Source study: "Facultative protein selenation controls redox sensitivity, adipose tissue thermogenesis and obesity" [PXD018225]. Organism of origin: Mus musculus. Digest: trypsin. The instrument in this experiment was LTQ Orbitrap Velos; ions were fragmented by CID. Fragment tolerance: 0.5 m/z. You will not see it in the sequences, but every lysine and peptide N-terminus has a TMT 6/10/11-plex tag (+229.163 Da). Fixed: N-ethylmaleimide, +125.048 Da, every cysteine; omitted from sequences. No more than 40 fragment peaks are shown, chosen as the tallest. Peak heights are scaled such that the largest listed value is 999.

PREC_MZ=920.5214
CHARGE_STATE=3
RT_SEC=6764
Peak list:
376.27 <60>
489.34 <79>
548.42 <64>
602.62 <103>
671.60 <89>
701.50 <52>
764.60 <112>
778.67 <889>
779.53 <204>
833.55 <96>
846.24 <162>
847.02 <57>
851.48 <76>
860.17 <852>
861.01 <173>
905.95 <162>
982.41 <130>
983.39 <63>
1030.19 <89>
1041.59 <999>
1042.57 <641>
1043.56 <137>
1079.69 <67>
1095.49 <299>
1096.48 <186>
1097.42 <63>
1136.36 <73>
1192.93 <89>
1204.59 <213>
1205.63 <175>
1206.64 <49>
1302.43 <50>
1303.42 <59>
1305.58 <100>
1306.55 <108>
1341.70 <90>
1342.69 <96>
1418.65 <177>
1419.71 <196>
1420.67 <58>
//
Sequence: FTQNMMLPIIHYPNEVIIK
Confidence: 0.99
PTMs: only the fixed ones
Elemental formula: C123[13C]8H209N27[15N]2O31S2
Error: +3.8 ppm
Share of listed intensity explained: 78%
Bonds covered: 10 of 18
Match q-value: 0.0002
From protein: NAD(P)H oxidoreductase RTN4IP1, mitochondrial (Rtn4ip1, Q924D0)
Protein positions: 59-77
Observed mass: 2758.542 Da
Order not shown by the fragments: F1-M6, P8-I9, P13-E15
Annotation:
ion	m/z
y1	376.27
y2	489.34
b7 2+	548.42
y3 or y8 2+	602.62
y9 2+	671.60
y4	701.50
b11 2+	778.67
b12 2+	860.17
b6	982.41
b6 iso1	983.39
b15 2+	1030.19
y7	1041.59
y7 iso1	1042.57
b16 2+	1079.69
b7	1095.49
b7 iso1	1096.48
b17 2+	1136.36
b18 2+	1192.93
y8	1204.59
y8 iso1	1205.63
b9	1305.58
y9	1341.70
b10	1418.65
b10 iso1	1419.71